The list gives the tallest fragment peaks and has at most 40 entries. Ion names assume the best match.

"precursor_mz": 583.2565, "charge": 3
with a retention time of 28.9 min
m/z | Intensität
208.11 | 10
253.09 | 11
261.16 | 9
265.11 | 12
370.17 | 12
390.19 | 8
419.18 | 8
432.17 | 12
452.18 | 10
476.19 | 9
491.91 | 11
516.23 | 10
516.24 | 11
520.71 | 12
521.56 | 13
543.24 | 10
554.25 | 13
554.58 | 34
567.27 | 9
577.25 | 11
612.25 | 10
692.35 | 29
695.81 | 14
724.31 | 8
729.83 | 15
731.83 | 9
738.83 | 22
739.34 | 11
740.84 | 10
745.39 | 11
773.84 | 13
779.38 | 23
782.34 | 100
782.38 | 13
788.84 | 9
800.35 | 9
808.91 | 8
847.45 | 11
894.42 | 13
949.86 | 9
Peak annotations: 692.35 -> y5; 779.38 -> y6 +S; 390.19 -> y6^2+; 894.42 -> y7 +D; 516.24 -> y8^2+ +H; 738.83 -> y12^2+; 782.34 -> y13^2+ +S; 554.25 -> y14^3+ +P; 577.25 -> b11^2+; 729.83 -> y12-H2O^2+; 773.84 -> y13-NH3^2+; 476.19 -> b9-H2O^2+; 253.09 -> internal HD; 432.17 -> internal SSQE
Proposed peptide: SPSSQETHDSPFC(+57.02)LR
Certainty: almost certain
Modified residues: carbamidomethylation on C13
Chemical formula: C72H110N22O27S
Precursor mass error: -8.8 ppm
Share of listed intensity explained: 50%
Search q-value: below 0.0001
Observed mass: 1746.748 Da
Order not shown by the fragments: S4-T7, F12-R15

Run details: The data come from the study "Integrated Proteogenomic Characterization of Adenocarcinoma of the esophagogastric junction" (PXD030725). The sample analysed here came from Homo sapiens. Recorded for this sample: material: esophagogastric junction tissue. Proteolysis: trypsin. Instrument for these spectra: autoflex.